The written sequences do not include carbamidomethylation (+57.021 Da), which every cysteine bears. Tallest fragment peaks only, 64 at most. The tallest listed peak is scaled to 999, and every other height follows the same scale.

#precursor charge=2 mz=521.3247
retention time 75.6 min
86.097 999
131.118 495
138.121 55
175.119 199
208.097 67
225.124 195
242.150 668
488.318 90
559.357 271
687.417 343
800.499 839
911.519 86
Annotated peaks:
175.119 → y1 +R
488.318 → y4 +SLI
559.357 → y5 +A
687.417 → y6 +Q
800.499 → y7 +L
242.150 → b2 +LQ
225.124 → b2-17
86.097 → imm. L/I
Putative IDs:
#1 LQLQASLIR (prob. 99%)
Modifications: none
Molecular formula: C46H84N14O13
Calculated mass: 1040.6342 Da
Precursor mass error: +0.6 ppm
Intensity explained: 84%
Bond coverage: 5 of 8
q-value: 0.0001
Order not shown by the fragments: L1-Q2, S6-I8

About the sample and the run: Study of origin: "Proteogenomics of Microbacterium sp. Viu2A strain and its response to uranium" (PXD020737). This sample is of Microbacterium sp. origin. The sample: strain: Viu2A. The enzyme used for digestion was trypsin. Instrument of acquisition: Q Exactive HF.